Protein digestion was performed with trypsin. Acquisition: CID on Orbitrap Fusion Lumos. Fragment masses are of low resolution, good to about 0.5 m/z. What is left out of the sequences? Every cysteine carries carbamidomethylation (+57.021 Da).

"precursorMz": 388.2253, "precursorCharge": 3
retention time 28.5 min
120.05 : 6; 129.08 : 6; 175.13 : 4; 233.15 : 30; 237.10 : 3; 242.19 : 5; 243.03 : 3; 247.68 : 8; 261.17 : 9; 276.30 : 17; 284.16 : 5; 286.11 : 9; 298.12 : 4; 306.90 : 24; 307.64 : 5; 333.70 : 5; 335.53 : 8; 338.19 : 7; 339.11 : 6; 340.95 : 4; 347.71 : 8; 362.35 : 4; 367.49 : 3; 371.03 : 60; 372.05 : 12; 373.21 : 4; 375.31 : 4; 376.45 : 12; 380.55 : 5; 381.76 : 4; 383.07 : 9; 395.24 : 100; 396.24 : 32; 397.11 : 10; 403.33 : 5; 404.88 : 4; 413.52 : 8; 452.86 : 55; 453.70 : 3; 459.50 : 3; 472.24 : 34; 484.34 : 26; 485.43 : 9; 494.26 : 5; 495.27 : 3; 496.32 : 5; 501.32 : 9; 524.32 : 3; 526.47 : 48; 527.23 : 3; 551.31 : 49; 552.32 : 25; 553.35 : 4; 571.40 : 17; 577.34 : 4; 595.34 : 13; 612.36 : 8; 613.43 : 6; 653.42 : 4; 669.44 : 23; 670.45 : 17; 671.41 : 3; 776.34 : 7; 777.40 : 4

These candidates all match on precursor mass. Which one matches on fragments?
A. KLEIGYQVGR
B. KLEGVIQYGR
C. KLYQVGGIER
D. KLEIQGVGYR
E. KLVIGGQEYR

D. Number of matched b and y ions: 8 for A, 7 for B, 4 for C, 17 for D and 8 for E.

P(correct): 99%
Peak identities: y1 at 175.13; y2 at 338.19; y3 at 395.24; y4 at 494.26; y5 at 551.31; y5^2 at 276.30; b2 at 242.19; b4 at 484.34; b5 at 612.36; b5^2 at 306.90; b6 at 669.44; b5-NH3 at 595.34; y3 M+1 at 396.24; b4 M+1 at 485.43